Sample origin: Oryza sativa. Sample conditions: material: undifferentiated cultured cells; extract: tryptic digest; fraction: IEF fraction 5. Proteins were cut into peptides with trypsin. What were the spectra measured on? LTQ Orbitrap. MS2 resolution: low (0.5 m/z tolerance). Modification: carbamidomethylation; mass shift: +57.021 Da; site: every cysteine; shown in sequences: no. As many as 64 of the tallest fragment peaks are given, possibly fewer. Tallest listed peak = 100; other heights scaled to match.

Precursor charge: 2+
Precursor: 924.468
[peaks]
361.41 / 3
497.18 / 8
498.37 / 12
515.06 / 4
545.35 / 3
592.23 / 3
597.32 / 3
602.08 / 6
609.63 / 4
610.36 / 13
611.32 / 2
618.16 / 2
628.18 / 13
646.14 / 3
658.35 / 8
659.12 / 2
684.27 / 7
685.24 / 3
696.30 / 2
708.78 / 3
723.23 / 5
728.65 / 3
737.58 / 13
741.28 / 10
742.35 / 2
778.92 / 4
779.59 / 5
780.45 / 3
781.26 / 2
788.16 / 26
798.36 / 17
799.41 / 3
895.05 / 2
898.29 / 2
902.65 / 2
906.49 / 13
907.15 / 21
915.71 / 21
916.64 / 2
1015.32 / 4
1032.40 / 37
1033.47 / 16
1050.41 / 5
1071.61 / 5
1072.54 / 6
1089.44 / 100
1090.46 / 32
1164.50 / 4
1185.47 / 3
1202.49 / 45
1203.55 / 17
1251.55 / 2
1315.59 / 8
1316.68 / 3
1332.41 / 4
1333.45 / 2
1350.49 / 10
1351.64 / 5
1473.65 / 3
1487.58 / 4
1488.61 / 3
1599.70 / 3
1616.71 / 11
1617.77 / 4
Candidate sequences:
  SWTGTIIGPHNSVHEGR - high, 99%
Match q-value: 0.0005; Protein match: Os09g0297100 protein (Os09g0297100, Q69TB0); Protein positions: 50-66; Residues the ladder does not order: S1-W2, P9-H10, G16-R17
Peak annotations:
498.37 y4
515.06 b5-H2O
545.35 y10^2
597.32 y5
618.16 a6
628.18 b6-H2O
646.14 b6
658.35 y12^2
684.27 y6
685.24 y6 13C
708.78 y13^2
737.58 y14^2
741.28 b7-H2O
788.16 y15^2
798.36 y7
799.41 y7 13C
915.71 precursor-H2O^2
1015.32 y9-NH3
1032.40 y9
1033.47 y9 13C
1050.41 b10
1089.44 y10
1090.46 y10 13C
1164.50 b11
1185.47 y11-NH3
1202.49 y11
1203.55 y11 13C
1251.55 b12
1315.59 y12
1316.68 y12 13C
1350.49 b13
1351.64 b13 13C
1473.65 y14
1487.58 b14
1488.61 b14 13C
1599.70 b15-NH3
1616.71 b15
1617.77 b15 13C